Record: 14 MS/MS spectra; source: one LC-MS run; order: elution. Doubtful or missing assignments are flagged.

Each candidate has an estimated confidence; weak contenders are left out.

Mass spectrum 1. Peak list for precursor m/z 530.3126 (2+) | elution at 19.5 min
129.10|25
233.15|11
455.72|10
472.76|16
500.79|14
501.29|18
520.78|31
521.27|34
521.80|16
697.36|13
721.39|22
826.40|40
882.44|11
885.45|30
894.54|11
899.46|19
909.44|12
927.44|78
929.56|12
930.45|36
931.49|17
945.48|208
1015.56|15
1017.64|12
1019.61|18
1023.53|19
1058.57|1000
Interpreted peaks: 721.39 = y6; 894.54 = b8; 521.80 = precursor-NH3++
Plausible peptides:
1. KPIPKSDKF (moderate)
2. KM(+15.99)REKVRP (very weak)
The evidence is split between these peptides.
Neutral mass: 1058.611 Da

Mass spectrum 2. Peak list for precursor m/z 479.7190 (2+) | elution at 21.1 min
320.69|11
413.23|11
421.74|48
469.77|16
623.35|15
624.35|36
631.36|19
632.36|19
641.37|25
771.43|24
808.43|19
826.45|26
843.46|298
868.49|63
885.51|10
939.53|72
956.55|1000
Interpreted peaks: none
Plausible peptides:
1. SPM(+15.99)PHSSSI (weak)
Neutral mass: 957.423 Da

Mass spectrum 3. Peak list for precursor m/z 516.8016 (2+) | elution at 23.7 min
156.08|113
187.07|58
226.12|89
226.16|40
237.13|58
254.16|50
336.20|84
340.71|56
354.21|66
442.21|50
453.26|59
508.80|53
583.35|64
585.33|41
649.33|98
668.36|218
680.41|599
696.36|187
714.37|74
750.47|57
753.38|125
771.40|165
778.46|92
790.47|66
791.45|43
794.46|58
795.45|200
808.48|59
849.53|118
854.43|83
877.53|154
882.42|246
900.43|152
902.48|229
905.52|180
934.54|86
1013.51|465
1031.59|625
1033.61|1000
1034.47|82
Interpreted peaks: 156.08 = y1 +H; 354.21 = y3 +VV; 254.16 = b2 +RP; 778.46 = b8; 877.53 = b9 +V; 336.20 = y3-H2O; 237.13 = b2-NH3; 750.47 = a8; 849.53 = a9
Plausible peptides:
1. RPIASGPVVH (strong)
Backbone bonds with an ion: 4 of 9; Neutral mass: 1031.589 Da; Order not fixed by the main ion series: R1-P2, I3-P7

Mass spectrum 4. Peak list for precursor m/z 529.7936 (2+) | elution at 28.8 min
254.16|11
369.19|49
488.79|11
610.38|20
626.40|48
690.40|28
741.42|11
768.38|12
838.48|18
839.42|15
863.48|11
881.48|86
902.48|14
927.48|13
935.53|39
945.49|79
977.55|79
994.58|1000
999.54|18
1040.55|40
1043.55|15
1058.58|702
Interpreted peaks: 690.40 = y6; 902.48 = y8 +PD; 254.16 = b2 +RP; 369.19 = b3 +D; 927.48 = b8; 626.40 = y6-CH4SO; 741.42 = y7-CH4SO; 838.48 = y8-CH4SO; 768.38 = b6-NH3; 839.42 = b7-NH3; 863.48 = b8-CH4SO; 1058.58 = precursor
Plausible peptides:
1. RPDLRM(+15.99)AAI (strong)
Backbone bonds with an ion: 4 of 8; Neutral mass: 1057.573 Da; Order not fixed by the main ion series: L4-A8

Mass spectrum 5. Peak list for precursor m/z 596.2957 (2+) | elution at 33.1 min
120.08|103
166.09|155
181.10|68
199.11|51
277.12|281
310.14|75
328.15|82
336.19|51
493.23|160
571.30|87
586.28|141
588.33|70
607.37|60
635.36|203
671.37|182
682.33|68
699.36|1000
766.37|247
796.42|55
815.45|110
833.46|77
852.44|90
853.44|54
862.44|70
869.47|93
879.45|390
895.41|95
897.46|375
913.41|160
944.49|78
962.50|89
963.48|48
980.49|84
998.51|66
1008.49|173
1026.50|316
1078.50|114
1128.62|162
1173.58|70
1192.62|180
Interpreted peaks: 166.09 = y1 +F; 493.23 = y4 +PTE; 1078.50 = y9; 571.30 = b5; 699.36 = b6 +Q; 796.42 = b7 +P; 897.46 = b8 +T; 1026.50 = b9 +E; 277.12 = y2-H2O; 635.36 = b6-CH4SO; 682.33 = b6-NH3; 833.46 = b8-CH4SO; 879.45 = b8-H2O; 962.50 = b9-CH4SO; 1008.49 = b9-H2O; 671.37 = a6; 998.51 = a9; 181.10 = internal-PT-H2O; 199.11 = internal-PT; 310.14 = internal-PTE-H2O; 328.15 = internal-PTE; 586.28 = internal-PRGM(+15.99)Q; 120.08 = immonium F
Plausible peptides:
1. LPRGM(+15.99)QPTEF (very strong)
Backbone bonds with an ion: 6 of 9; Neutral mass: 1190.577 Da; Order not fixed by the main ion series: P2-M5

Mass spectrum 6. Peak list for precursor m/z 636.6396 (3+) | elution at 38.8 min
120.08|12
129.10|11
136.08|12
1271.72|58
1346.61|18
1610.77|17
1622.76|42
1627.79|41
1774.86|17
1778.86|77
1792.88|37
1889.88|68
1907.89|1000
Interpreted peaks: 1346.61 = y10; 1622.76 = y12 +YI; 1778.86 = y13 +R; 1627.79 = b12; 1774.86 = b13 +F; 1610.77 = b12-NH3; 1907.89 = precursor; 120.08 = immonium F; 136.08 = immonium Y
Plausible peptides:
1. ERYIYNREEFARFD (strong)
Backbone bonds with an ion: 5 of 13; Neutral mass: 1906.897 Da; Order not fixed by the main ion series: Y3-I4, Y5-R12

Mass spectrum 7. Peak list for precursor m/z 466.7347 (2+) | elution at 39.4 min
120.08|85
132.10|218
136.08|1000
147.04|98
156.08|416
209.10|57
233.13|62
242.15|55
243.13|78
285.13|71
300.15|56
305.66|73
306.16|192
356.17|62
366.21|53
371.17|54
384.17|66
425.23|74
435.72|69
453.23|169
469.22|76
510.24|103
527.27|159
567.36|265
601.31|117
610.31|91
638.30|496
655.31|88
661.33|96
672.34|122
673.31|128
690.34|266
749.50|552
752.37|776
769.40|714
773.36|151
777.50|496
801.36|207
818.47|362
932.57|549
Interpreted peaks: 132.10 = y1 +L; 601.31 = y5; 672.34 = y6 +A; 769.40 = y7 +P; 469.22 = b4; 673.31 = b6 +FG; 801.36 = b7 +Q; 242.15 = y2-H2O; 243.13 = y2-NH3; 300.15 = y3-NH3; 655.31 = y6-NH3; 752.37 = y7-NH3; 233.13 = a2; 209.10 = internal-AH; 285.13 = internal-HF; 306.16 = internal-PAH; 356.17 = internal-AHF; 453.23 = internal-PAHF; 510.24 = internal-PAHFG; 638.30 = internal-PAHFGQ; 136.08 = immonium Y
Plausible peptides:
1. YPAHFGQL (very strong)
Backbone bonds with an ion: 6 of 7; Neutral mass: 931.455 Da; Order not fixed by the main ion series: F5-G6

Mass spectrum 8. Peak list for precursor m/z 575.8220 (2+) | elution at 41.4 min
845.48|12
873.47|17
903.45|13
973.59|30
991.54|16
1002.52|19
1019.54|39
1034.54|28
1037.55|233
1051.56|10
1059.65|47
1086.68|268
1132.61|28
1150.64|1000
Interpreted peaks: 1051.56 = y8; 1019.54 = b8; 1034.54 = y8-NH3; 873.47 = b7-NH3; 1002.52 = b8-NH3; 991.54 = a8; 1150.64 = precursor
Plausible peptides:
1. VPRRSFFEL (strong)
Backbone bonds with an ion: 2 of 8; Neutral mass: 1149.629 Da; Order not fixed by the main ion series: P2-E8

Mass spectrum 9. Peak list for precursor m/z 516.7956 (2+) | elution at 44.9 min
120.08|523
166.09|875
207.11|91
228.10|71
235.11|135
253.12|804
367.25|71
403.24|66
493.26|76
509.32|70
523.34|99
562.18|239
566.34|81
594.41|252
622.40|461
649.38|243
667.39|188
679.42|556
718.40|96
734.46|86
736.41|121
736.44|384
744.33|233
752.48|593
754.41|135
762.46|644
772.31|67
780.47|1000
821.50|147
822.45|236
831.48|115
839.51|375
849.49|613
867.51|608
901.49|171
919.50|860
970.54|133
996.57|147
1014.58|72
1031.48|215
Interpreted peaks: 166.09 = y1 +F; 253.12 = y2 +S; 822.45 = y8; 919.50 = y9 +P; 367.25 = b3 +LPR; 523.34 = b5 +VG; 622.40 = b6 +V; 679.42 = b7 +G; 780.47 = b8 +T; 867.51 = b9 +S; 235.11 = y2-H2O; 901.49 = y9-H2O; 762.46 = b8-H2O; 849.49 = b9-H2O; 594.41 = a6; 752.48 = a8; 839.51 = a9; 509.32 = internal-PRVGV; 566.34 = internal-PRVGVG
Plausible peptides:
1. LPRVGVGTSF (very strong)
Backbone bonds with an ion: 8 of 9; Neutral mass: 1031.577 Da; Order not fixed by the main ion series: V4-G5

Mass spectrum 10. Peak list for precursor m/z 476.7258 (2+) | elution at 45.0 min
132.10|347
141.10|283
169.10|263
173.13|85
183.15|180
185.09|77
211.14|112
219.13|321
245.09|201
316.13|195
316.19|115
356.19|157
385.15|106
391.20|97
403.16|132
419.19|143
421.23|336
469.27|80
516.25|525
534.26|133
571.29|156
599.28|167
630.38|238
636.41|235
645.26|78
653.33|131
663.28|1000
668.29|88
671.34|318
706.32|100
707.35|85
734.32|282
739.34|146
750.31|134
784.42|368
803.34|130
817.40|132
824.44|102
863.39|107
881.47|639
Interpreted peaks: 132.10 = y1 +L; 219.13 = y2 +S; 534.26 = y5 +PM(+15.99)A; 169.10 = b2 +AP; 419.19 = b4 +SY; 516.25 = b5 +P; 663.28 = b6 +M(+15.99); 734.32 = b7 +A; 863.39 = y8-H2O; 599.28 = b6-CH4SO; 645.26 = b6-H2O; 803.34 = b8-H2O; 141.10 = a2; 391.20 = a4; 706.32 = a7; 185.09 = internal-PS; 245.09 = internal-PM(+15.99); 316.13 = internal-PM(+15.99)A; 403.16 = internal-PM(+15.99)AS
Plausible peptides:
1. APSYPM(+15.99)ASL (very strong)
Backbone bonds with an ion: 6 of 8; Neutral mass: 951.437 Da; Order not fixed by the main ion series: A1-P2, S3-Y4
Probable second peptide in the scan: APLDSIHSL/2 at m/z 476.76, with 356.19 = y3; 671.34 = y6; 784.42 = y7; 881.47 = y8

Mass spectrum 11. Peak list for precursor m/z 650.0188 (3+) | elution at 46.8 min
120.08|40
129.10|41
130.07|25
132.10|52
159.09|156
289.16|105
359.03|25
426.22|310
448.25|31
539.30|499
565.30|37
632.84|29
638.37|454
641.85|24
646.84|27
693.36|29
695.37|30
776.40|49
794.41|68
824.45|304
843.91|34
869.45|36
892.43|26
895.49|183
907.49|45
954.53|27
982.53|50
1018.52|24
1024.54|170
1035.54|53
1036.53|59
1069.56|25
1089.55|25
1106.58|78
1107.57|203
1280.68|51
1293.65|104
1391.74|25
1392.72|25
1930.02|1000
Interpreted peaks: 289.16 = y3 +GGR; 426.22 = y4 +H; 539.30 = y5 +I; 638.37 = y6 +V; 824.45 = y7 +W; 895.49 = y8 +A; 448.25 = y8++; 1024.54 = y9 +E; 565.30 = b5-NH3; 693.36 = b6-NH3; 794.41 = b7-NH3; 907.49 = b8-NH3; 1035.54 = b9-H2O; 1036.53 = b9-NH3; 1106.58 = b10-H2O; 1107.57 = b10-NH3; 1293.65 = b11-NH3; 1391.74 = b12-H2O; 1392.72 = b12-NH3; 159.09 = immonium W
Plausible peptides:
1. QPEKVQTLEAWVIHGGR (strong)
Backbone bonds with an ion: 7 of 16; Neutral mass: 1947.035 Da; Order not fixed by the main ion series: Q1-L8, G15-R17

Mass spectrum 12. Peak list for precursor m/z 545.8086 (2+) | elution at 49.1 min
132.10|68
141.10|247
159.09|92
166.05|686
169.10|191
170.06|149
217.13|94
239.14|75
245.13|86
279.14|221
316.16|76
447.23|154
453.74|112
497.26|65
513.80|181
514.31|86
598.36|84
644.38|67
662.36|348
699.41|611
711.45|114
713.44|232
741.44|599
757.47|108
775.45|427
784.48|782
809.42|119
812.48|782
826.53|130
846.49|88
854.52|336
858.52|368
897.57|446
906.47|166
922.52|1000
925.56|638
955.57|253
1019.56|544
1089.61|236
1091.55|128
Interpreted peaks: 166.05 = y1 +M(+15.99); 279.14 = y2 +I; 662.36 = y5 +RNI; 775.45 = y6 +I; 922.52 = y7 +F; 1019.56 = y8 +P; 169.10 = b2 +AP; 316.16 = b3 +F; 812.48 = b7; 925.56 = b8 +I; 598.36 = y5-CH4SO; 711.45 = y6-CH4SO; 858.52 = y7-CH4SO; 955.57 = y8-CH4SO; 141.10 = a2; 784.48 = a7; 897.57 = a8; 217.13 = internal-PF-CO; 245.13 = internal-PF; 514.31 = internal-PFIR; 741.44 = internal-PFIRNI
Plausible peptides:
1. APFIRNIIM(+15.99) (very strong)
Backbone bonds with an ion: 6 of 8; Neutral mass: 1089.603 Da; Order not fixed by the main ion series: R5-I7

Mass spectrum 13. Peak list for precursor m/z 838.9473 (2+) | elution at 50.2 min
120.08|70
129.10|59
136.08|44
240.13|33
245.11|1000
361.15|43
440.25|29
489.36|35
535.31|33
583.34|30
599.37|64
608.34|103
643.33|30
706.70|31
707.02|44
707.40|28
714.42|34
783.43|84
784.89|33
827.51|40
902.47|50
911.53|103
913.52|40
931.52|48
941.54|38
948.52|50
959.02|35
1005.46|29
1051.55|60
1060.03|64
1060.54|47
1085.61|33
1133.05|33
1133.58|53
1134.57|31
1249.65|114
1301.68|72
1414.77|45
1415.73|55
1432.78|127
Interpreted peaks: 245.11 = y2 +PE; 714.42 = b7; 827.51 = b8 +L; 941.54 = b9 +N; 535.31 = b10++ +Q; 1432.78 = b13 +YSI; 240.13 = b3-H2O; 1301.68 = b12-H2O; 1414.77 = b13-H2O; 136.08 = immonium Y
Plausible peptides:
1. VSANLKTLNQYSIPE (strong)
Backbone bonds with an ion: 5 of 14; Neutral mass: 1675.880 Da; Order not fixed by the main ion series: V1-T7, Y11-I13, P14-E15

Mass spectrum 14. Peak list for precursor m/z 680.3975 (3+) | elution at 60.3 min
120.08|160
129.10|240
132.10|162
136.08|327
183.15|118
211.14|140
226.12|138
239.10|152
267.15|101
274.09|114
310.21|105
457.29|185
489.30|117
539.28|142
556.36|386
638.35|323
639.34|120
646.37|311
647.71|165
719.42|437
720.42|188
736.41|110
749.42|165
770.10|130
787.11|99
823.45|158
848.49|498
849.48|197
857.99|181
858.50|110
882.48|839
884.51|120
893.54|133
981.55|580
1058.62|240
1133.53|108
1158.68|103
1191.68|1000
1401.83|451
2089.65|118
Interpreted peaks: 457.29 = y4; 556.36 = y5 +V; 719.42 = y6 +Y; 882.48 = y7 +Y; 981.55 = y8 +V; 1191.68 = y10 +PI; 1401.83 = y12 +PL; 638.35 = b6; 848.49 = b8 +PL; 1058.62 = b10 +PI; 849.48 = y15-NH3++; 183.15 = internal-PL-CO; 211.14 = internal-PL; 226.12 = internal-PQ; 310.21 = internal-PIV; 539.28 = internal-PQALE; 136.08 = immonium Y
Plausible peptides:
1. VPQALEPLPIVYYVGRKP (strong)
Backbone bonds with an ion: 7 of 17; Neutral mass: 2038.171 Da; Order not fixed by the main ion series: V1-E6, P7-L8, P9-I10, G15-P18

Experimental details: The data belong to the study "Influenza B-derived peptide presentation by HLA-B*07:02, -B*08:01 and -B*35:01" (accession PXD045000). Sample: Homo sapiens. The sample: strain: C1R.B*07:02; material: B-lymphoblastoid cells; genotype: transfected with HLA-B*07:02; treatment: uninfected; extract: HLA class I peptides immunopurified with W6/32 antibody; fraction: pool 8. Proteolytic digestion was not part of the sample preparation. The mass spectrometer used for acquisition was Q Exactive.